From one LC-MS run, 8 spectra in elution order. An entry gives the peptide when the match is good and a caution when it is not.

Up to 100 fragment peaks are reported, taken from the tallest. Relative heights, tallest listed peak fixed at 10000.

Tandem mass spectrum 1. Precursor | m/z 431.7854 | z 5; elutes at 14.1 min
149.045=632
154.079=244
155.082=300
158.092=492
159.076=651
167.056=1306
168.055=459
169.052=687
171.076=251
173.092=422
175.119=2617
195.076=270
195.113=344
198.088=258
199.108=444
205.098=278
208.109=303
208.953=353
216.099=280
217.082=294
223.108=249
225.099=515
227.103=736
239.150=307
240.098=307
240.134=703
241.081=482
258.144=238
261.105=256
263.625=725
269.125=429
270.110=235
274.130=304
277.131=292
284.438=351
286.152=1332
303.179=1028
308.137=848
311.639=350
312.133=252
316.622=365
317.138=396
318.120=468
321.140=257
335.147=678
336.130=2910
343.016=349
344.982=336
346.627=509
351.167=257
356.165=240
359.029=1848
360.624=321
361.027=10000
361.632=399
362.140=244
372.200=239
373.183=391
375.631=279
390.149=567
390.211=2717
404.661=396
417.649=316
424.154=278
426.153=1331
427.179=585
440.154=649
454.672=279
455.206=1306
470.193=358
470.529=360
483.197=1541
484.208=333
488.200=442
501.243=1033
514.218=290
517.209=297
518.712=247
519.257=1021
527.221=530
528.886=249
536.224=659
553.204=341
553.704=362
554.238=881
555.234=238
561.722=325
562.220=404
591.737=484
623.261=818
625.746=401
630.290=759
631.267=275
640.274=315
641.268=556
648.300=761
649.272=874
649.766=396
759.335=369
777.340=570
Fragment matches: 175.119 -> y1 +R | 303.179 -> y2 +Q | 390.211 -> y3 +S | 519.257 -> y4 +E | 648.300 -> y5 +E | 777.340 -> y6 +E | 649.272 -> y10^2+ | 528.886 -> y13^3+ +SAE | 216.099 -> b2 +QS | 561.722 -> b10^2+ | 625.746 -> b11^2+ +Q | 158.092 -> y1-NH3 | 286.152 -> y2-NH3 | 372.200 -> y3-H2O | 373.183 -> y3-NH3 | 501.243 -> y4-H2O | 630.290 -> y5-H2O | 631.267 -> y5-NH3 | 759.335 -> y6-H2O | 591.737 -> y9-H2O^2+ | 198.088 -> b2-H2O | 335.147 -> b3-H2O | 336.130 -> b3-NH3 | 483.197 -> b4-NH3 | 554.238 -> b5-NH3 | 277.131 -> b5-H2O^2+ | 640.274 -> b6-H2O | 641.268 -> b6-NH3 | 321.140 -> b6-NH3^2+ | 356.165 -> b7-H2O^2+ | 553.204 -> b10-NH3^2+ | 424.154 -> int. E(+37.95)QK | 553.704 -> b10-NH3^2+ 13C | 562.220 -> b10^2+ 13C
Best hit: QSHFASAEPEQKEEESQR + a calcium ion in place of two protons (+37.947 Da) (site open) [0.90]

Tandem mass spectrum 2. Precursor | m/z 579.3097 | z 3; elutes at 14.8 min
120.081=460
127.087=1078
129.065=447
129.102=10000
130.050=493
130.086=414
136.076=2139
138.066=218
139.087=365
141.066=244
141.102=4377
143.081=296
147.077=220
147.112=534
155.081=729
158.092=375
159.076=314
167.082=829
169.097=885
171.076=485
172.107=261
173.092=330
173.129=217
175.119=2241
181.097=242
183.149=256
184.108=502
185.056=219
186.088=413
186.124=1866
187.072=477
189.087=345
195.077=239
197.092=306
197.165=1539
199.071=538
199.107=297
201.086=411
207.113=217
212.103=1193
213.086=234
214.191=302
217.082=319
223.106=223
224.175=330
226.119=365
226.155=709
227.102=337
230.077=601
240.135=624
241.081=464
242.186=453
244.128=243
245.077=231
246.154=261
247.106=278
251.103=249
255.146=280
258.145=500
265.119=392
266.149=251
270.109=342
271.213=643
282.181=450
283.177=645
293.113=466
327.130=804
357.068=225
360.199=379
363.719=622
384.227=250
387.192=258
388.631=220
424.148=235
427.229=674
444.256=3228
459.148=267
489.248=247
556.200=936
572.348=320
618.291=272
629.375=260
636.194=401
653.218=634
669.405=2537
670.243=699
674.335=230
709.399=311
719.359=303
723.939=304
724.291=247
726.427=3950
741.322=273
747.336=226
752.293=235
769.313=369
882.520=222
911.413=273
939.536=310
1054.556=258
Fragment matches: 175.119 -> y1 +R | 246.154 -> y2 +A | 444.256 -> y4 +PT | 629.375 -> y5 +K(+57.02) | 726.427 -> y6 +P | 363.719 -> y6^2+ | 939.536 -> y8 +NV | 1054.556 -> y9 +D | 242.186 -> b2 +KI | 911.413 -> b8 | 158.092 -> y1-NH3 | 427.229 -> y4-NH3 | 709.399 -> y6-NH3 | 224.175 -> b2-H2O | 214.191 -> a2 | 327.130 -> int. PND | 384.227 -> int. K(+57.02)PT | 459.148 -> int. NDND | 556.200 -> int. PNDND | 670.243 -> int. PNDNDN
Best hit: KIPNDNDNVPK(+57.02)PTAR [0.75]; something else [0.25]

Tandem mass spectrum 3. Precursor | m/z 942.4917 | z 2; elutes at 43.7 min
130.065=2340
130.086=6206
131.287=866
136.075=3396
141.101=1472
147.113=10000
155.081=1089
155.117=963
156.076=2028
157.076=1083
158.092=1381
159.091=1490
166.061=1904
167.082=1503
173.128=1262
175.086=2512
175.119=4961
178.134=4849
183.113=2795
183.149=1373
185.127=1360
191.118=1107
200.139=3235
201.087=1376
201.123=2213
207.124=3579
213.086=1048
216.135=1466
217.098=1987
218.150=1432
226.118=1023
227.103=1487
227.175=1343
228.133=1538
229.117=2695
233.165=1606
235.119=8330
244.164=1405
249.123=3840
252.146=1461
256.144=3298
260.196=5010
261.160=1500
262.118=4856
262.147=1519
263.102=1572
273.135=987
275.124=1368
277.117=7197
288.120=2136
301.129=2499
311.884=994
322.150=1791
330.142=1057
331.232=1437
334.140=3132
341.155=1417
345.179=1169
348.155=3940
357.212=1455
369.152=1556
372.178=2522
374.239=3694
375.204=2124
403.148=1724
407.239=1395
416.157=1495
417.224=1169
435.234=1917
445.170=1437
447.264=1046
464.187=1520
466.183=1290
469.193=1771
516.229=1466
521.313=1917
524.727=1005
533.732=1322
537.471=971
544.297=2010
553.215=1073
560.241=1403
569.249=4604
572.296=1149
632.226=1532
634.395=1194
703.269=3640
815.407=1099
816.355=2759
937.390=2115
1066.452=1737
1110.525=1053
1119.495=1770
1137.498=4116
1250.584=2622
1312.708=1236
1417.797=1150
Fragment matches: 147.113 -> y1 +K | 260.196 -> y2 +I | 374.239 -> y3 +N | 521.313 -> y4 +F | 634.395 -> y5 +L | 201.123 -> b2 +LS | 435.234 -> b4 +PH | 572.296 -> b5 +H | 1066.452 -> b9 | 533.732 -> b9^2+ | 1137.498 -> b10 +A | 569.249 -> b10^2+ | 1250.584 -> b11 +I | 130.086 -> y1-NH3 | 357.212 -> y3-NH3 | 183.113 -> b2-H2O | 417.224 -> b4-H2O | 524.727 -> b9-H2O^2+ | 1119.495 -> b10-H2O | 560.241 -> b10-H2O^2+ | 173.128 -> a2 | 407.239 -> a4 | 544.297 -> a5 | 288.120 -> int. SEA | 322.150 -> int. SPH | 372.178 -> int. PHH | 375.204 -> int. LFN | 403.148 -> int. DSEA | 416.157 -> int. HYD | 553.215 -> int. HHYD | 136.075 -> Y immonium
Best hit: LSPHHYDSEAILFNIK [0.90]
Elemental formula: C87H130N22O25

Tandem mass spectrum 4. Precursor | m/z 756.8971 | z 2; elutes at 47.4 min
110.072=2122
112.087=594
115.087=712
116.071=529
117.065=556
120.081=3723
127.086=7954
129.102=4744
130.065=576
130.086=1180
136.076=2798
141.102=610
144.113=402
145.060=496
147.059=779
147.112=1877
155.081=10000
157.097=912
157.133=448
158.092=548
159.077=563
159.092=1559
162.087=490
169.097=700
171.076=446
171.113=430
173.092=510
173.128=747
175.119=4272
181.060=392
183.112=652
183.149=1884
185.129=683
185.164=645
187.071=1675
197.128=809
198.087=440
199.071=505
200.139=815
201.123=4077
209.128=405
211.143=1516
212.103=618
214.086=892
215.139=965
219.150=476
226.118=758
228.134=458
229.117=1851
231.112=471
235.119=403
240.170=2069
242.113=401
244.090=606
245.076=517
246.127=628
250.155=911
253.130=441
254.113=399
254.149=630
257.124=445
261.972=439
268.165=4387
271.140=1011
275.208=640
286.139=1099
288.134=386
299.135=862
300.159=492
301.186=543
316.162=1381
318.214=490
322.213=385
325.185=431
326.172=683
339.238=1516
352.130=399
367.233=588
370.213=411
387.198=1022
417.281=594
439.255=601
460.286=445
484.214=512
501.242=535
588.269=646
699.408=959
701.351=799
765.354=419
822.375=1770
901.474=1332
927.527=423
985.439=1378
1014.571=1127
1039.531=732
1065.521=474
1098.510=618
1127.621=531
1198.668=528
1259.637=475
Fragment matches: 147.112 -> y1 +K | 318.214 -> y2 +K(+43.01) | 460.286 -> y4 +AA | 155.081 -> b2 +GP | 268.165 -> b3 +L | 367.233 -> b4 +V | 129.102 -> y1-H2O | 130.086 -> y1-NH3 | 301.186 -> y2-NH3 | 250.155 -> b3-H2O | 127.086 -> a2 | 240.170 -> a3 | 339.238 -> a4 | 352.130 -> int. FM(+15.99)G | 120.081 -> F immonium
Best hit: GPLVFM(+15.99)GFSTAAK(+43.01)K [0.40]; something else [0.60]

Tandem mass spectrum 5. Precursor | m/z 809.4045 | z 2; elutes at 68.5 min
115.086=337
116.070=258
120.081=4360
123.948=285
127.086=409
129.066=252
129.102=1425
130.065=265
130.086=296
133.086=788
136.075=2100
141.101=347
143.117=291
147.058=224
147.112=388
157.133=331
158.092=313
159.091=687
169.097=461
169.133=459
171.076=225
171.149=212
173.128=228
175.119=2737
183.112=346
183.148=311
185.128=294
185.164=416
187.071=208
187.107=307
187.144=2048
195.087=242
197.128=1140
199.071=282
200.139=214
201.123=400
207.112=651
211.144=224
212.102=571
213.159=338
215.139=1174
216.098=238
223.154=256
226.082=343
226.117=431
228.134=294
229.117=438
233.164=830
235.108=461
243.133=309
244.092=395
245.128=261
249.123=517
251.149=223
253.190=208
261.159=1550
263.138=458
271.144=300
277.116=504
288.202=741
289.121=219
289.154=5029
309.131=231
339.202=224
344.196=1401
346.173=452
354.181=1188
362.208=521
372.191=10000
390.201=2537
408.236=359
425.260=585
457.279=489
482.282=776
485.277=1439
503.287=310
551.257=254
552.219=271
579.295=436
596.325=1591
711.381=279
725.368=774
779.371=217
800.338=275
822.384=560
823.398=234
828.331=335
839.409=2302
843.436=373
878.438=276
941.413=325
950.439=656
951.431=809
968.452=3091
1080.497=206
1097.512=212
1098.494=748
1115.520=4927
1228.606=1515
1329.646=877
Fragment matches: 175.119 -> y1 +R | 288.202 -> y2 +I | 425.260 -> y3 +H | 482.282 -> y4 +G | 596.325 -> y5 +N | 725.368 -> y6 +E | 839.409 -> y7 +N | 968.452 -> y8 +E | 1115.520 -> y9 +F | 1228.606 -> y10 +L | 1329.646 -> y11 +T | 289.154 -> b2 +(+27.99)-FL | 390.201 -> b3 +T | 503.287 -> b4 +L | 158.092 -> y1-NH3 | 408.236 -> y3-NH3 | 579.295 -> y5-NH3 | 354.181 -> y6-H2O^2+ | 822.384 -> y7-NH3 | 950.439 -> y8-H2O | 951.431 -> y8-NH3 | 1097.512 -> y9-H2O | 1098.494 -> y9-NH3 | 271.144 -> b2-H2O | 372.191 -> b3-H2O | 485.277 -> b4-H2O | 261.159 -> a2 | 362.208 -> a3 | 187.144 -> int. LT-CO | 195.087 -> int. GH | 197.128 -> int. LT-H2O | 215.139 -> int. LT | 216.098 -> int. EN-CO | 223.154 -> int. HI-CO | 226.082 -> int. EN-H2O | 244.092 -> int. EN | 249.123 -> int. FE-CO | 251.149 -> int. HI | 277.116 -> int. FE | 309.131 -> int. NGH | 120.081 -> F immonium
Best hit: (+27.99)-FLTLFENENGHIR [0.85]; something else [0.15]
Elemental formula: C73H108N20O22

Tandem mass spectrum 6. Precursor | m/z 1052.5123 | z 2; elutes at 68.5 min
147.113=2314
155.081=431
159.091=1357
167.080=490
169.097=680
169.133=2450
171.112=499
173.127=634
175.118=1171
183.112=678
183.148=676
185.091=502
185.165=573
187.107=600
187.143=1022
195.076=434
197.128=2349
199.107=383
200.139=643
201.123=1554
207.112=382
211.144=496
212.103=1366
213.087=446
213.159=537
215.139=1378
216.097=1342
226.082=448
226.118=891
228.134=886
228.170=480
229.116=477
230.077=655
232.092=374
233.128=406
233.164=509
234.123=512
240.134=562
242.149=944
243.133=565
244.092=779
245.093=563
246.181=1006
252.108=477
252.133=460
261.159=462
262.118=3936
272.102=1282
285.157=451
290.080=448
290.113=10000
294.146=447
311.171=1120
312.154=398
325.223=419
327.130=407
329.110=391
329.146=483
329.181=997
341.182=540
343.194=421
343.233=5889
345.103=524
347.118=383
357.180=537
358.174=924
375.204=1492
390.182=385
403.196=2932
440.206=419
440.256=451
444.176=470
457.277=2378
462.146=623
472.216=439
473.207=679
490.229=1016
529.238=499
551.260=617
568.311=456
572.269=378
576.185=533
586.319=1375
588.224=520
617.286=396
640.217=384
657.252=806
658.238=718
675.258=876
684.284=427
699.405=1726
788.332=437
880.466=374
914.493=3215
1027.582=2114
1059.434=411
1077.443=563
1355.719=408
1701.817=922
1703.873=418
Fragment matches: 147.113 -> y1 +K | 246.181 -> y2 +V | 343.233 -> y3 +P | 457.277 -> y4 +N | 586.319 -> y5 +E | 699.405 -> y6 +I | 914.493 -> y8 +SQ | 1027.582 -> y9 +I | 1355.719 -> y12 +DNV | 1701.817 -> y16 | 290.113 -> b2 +(+27.99)-NF | 403.196 -> b3 +L | 490.229 -> b4 +S | 1077.443 -> b10 | 228.170 -> y2-H2O | 325.223 -> y3-H2O | 568.311 -> y5-H2O | 272.102 -> b2-H2O | 472.216 -> b4-H2O | 473.207 -> b4-NH3 | 529.238 -> b5-H2O | 1059.434 -> b10-H2O | 262.118 -> a2 | 375.204 -> a3 | 169.133 -> int. PV-CO | 173.127 -> int. LS-CO | 183.112 -> int. LS-H2O | 185.165 -> int. VI-CO | 197.128 -> int. PV | 201.123 -> int. LS | 212.103 -> int. NP | 213.159 -> int. VI | 215.139 -> int. IE-CO | 216.097 -> int. SQ | 226.082 -> int. EN-H2O | 230.077 -> int. DN | 232.092 -> int. SGS | 233.164 -> int. FL-CO | 242.149 -> int. QI | 243.133 -> int. IE | 244.092 -> int. EN | 261.159 -> int. FL | 311.171 -> int. NPV | 329.146 -> int. DNV | 329.181 -> int. ISQ | 345.103 -> int. DDN | 347.118 -> int. SGSD
Best hit: (+27.99)-NFLSGSDDNVISQIENPVK [0.85]; something else [0.15]
Elemental formula: C90H142N24O34

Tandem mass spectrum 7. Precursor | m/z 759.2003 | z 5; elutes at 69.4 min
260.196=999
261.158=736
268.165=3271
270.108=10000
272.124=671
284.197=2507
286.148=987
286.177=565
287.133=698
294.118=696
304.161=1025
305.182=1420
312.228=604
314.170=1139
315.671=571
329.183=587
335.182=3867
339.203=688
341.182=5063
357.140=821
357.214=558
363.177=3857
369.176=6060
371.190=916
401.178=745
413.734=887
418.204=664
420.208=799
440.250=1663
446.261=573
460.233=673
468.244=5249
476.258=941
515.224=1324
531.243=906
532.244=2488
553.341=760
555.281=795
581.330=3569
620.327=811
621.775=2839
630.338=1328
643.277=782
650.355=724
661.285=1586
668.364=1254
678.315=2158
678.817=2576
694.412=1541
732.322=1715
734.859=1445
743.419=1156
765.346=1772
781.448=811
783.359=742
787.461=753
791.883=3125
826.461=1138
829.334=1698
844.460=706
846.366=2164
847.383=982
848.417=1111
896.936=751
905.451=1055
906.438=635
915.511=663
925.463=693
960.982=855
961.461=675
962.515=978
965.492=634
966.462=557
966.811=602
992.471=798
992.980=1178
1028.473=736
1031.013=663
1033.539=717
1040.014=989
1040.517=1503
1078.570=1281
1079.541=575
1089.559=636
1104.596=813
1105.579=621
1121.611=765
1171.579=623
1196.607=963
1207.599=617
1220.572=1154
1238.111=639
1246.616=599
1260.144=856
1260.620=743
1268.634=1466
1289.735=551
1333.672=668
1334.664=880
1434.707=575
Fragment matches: no assignments
Best hit: not identified

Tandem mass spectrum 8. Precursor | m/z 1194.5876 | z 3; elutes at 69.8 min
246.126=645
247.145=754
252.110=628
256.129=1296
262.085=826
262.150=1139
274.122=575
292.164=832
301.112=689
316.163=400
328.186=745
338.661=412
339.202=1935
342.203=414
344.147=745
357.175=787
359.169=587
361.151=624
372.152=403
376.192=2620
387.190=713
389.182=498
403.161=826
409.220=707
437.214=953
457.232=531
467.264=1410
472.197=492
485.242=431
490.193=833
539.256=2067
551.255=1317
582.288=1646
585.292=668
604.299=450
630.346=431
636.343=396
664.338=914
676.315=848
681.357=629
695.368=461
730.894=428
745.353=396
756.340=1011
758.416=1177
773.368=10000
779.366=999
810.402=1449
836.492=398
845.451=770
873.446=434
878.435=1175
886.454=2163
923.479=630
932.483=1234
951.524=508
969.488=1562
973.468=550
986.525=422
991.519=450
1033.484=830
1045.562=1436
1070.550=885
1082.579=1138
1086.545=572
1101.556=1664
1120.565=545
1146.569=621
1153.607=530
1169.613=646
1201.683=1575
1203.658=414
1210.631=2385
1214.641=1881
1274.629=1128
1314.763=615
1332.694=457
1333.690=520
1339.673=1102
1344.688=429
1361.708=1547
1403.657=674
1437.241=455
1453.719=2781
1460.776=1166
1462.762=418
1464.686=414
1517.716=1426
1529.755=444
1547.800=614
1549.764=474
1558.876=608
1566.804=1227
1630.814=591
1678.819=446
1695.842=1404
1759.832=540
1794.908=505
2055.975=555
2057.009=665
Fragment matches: 262.150 -> y2 +SR | 376.192 -> y3 +N | 539.256 -> y4 +Y | 676.315 -> y5 +H | 338.661 -> y5^2+ | 773.368 -> y6 +P | 387.190 -> y6^2+ | 886.454 -> y7 +L | 292.164 -> b2 +KY | 758.416 -> b6 | 873.446 -> b7 +D | 986.525 -> b8 +L | 1101.556 -> b9 +D | 1214.641 -> b10 +L | 1361.708 -> b11 +F | 681.357 -> b11^2+ | 1460.776 -> b12 +V | 730.894 -> b12^2+ | 1547.800 -> b13 +S | 1146.569 -> b19^2+ | 1453.719 -> b25^2+ | 359.169 -> y3-NH3 | 756.340 -> y6-NH3 | 1403.657 -> y24-H2O^2+ | 1344.688 -> b11-NH3 | 845.451 -> a7 | 301.112 -> int. NEG | 339.202 -> int. PQL | 342.203 -> int. LDL | 344.147 -> int. DLD | 357.175 -> int. LQD | 372.152 -> int. NEGA | 389.182 -> int. YPQ | 457.232 -> int. DLDL | 467.264 -> int. PQLQ | 582.288 -> int. PQLQD | 695.368 -> int. PQLQDL
Best hit: KYPQLQDLDLFVSC(+57.02)VEINEGALM(+31.99)LPHYNSR [0.80]; something else [0.20]

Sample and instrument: Cleaved with trypsin. Which fragmentation method? HCD.